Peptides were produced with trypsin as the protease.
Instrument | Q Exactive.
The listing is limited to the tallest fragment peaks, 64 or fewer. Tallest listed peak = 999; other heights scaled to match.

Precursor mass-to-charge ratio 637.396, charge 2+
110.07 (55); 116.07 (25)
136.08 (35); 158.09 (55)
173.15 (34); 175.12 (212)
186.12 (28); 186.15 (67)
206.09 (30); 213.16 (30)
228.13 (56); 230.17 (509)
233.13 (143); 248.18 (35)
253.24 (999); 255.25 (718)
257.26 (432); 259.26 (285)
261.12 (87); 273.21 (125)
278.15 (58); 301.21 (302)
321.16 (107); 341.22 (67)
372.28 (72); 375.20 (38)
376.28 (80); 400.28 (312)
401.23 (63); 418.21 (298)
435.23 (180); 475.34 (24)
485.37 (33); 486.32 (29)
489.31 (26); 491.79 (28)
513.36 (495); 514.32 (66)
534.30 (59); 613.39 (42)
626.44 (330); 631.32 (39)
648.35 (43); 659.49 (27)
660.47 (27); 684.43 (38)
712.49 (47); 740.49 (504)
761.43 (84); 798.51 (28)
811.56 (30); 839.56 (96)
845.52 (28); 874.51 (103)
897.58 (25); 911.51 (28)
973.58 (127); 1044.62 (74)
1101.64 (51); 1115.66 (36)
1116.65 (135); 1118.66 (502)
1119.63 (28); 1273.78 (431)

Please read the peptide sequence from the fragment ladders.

The precursor sits at m/z 637.396 with charge 2+, so the neutral mass is 1272.777 Da.

y series | from C-terminus | start H2O + H+ (19.018):
y1 175.12: +156.10 = R
y3 435.23: +260.11 = a gap that may be L/I + M(+15.99), or P + Y (this step gives no order)
y4 534.30: +99.07 = V
y5 648.35: +114.05 = N
y6 761.43: +113.08 = L/I
y7 874.51: +113.08 = L/I
y8 973.58: +99.07 = V
From the final y ion to the whole peptide (MH+): 300.20 = A with the terminal +229.16

For the b series, read from the N-terminus and start from a proton (1.007):
b1 301.21: +300.20 = A with the terminal +229.16
b2 400.28: +99.07 = V
b3 513.36: +113.08 = L/I
b4 626.44: +113.08 = L/I
b5 740.49: +114.05 = N
b6 839.56: +99.07 = V
Mass difference, last b ion to MH+ minus H2O: 416.21 = a gap (residues unknown)

Sequence with mass gaps: [+229.1629]-AVLLNV[260.11 Da]R. Each L may be isoleucine.

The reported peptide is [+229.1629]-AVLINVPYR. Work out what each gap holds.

260.11 = PY (calculated 260.116)
Peptide mass: 1272.776 Da (calculated).

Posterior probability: 99%
Annotation:
- imm. Y, 136.08
- y1-NH3, 158.09
- y1, 175.12
- intact tag, 230.17
- a1, 273.21
- b1, 301.21
- y2-NH3, 321.16
- internal-LIN, 341.22
- a2, 372.28
- b2, 400.28
- y3-NH3, 418.21
- y3, 435.23
- a3, 485.37
- b3, 513.36
- y4, 534.30
- b4, 626.44
- y5-NH3, 631.32
- y5, 648.35
- a5, 712.49
- b5, 740.49
- y6, 761.43
- a6, 811.56
- b6, 839.56
- y7, 874.51
- y8, 973.58
- precursor, 1273.78